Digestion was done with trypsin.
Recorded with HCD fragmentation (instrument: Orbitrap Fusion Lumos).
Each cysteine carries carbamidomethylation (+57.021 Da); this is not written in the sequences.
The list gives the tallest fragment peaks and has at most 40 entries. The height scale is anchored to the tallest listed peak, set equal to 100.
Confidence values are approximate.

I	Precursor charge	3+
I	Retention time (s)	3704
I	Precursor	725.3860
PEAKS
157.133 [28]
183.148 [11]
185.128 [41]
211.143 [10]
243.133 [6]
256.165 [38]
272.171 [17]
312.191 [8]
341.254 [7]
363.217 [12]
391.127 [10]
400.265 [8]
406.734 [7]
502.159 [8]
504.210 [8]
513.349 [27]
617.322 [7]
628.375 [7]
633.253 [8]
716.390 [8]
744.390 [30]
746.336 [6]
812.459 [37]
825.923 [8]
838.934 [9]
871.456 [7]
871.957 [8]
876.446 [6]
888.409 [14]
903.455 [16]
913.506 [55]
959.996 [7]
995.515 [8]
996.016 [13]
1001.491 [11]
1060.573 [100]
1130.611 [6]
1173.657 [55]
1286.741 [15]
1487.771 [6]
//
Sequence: LAALENEM[Oxidation]IIFTSPDLKPR
Confidence in the match: 99%
Modified residues: oxidation on M8
Calculated monoisotopic mass: 2173.1453 Da
Precursor mass error: -4.2 ppm
Explained intensity: 81%
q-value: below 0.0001
Precursor neutral mass: 2173.136 Da
Residues the ladder does not order: L1-A2, N6-M8, P18-R19
Ion assignments: y2 = 272.171, y3 = 400.265, y4 = 513.349, y5 = 628.375, y6(2+) = 363.217, y7 = 812.459, y7(2+) = 406.734, y8 = 913.506, y9 = 1060.573, y10 = 1173.657, y11 = 1286.741, y14(2+) = 838.934, y15(2+) = 903.455, y16(2+) = 959.996, y17(2+) = 995.515, b2 = 185.128, b3 = 256.165, b8 = 888.409, b9 = 1001.491, y15-64(2+) = 871.456, a2 = 157.133, internal LE = 243.133, internal NEM[Oxidation] = 391.127, internal NEM[Oxidation]I = 504.210, y15-64(2+) isotope = 871.957, y17(2+) isotope = 996.016